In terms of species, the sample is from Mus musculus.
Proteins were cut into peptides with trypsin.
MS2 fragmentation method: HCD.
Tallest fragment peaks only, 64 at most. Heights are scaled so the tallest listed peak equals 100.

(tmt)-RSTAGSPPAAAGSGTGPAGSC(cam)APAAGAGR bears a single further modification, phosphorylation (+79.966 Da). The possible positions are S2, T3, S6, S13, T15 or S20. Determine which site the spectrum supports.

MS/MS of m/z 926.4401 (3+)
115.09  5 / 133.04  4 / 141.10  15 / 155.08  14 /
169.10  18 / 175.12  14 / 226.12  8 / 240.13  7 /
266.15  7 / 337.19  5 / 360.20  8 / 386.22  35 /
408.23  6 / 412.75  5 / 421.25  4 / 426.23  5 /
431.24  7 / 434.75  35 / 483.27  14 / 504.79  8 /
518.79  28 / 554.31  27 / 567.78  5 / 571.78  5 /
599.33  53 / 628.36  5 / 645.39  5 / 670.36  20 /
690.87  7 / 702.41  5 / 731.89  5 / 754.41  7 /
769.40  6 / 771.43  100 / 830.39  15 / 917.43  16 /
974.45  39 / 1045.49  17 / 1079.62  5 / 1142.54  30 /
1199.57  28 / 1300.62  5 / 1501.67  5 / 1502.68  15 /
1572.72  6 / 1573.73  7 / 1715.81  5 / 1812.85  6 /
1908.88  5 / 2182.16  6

The ions b4 at 645.39 and b5 at 702.41 fit S6 and not T3. Localization to S6 is in line with b4 at 645.39 and b5 at 702.41; localization to S2 is not. On the basis of y18 at 1501.67, y19 at 1572.72 and y23 at 1908.88, the site that fits is S6, not S13. The location is S6: (tmt)-RSTAGS(ph)PPAAAGSGTGPAGSC(cam)APAAGAGR.

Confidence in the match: 0.99
What each peak is:
- immonium C(cam), 133.04
- internal-PA-CO, 141.10
- internal-GP, 155.08
- internal-PA, 169.10
- y1, 175.12
- internal-GPA, 226.12
- internal-PAA, 240.13
- internal-PPA, 266.15
- internal-PPAA, 337.19
- y4, 360.20
- b6-H3PO4^2, 386.22
- internal-PPAAA, 408.23
- y5, 431.24
- b7-H3PO4^2, 434.75
- b8-H3PO4^2, 483.27
- b9-H3PO4^2, 518.79
- b10-H3PO4^2, 554.31
- b9^2, 567.78
- y13^2, 571.78
- y7, 599.33
- b4-NH3, 628.36
- b4, 645.39
- y8, 670.36
- b5, 702.41
- b16-H3PO4^2, 769.40
- b6-H3PO4, 771.43
- y9, 830.39
- y10, 917.43
- y11, 974.45
- y12, 1045.49
- y13, 1142.54
- y14, 1199.57
- y15, 1300.62
- y18, 1501.67
- y19, 1572.72
- y19 iso1, 1573.73
- b17-NH3, 1715.81
- y23, 1908.88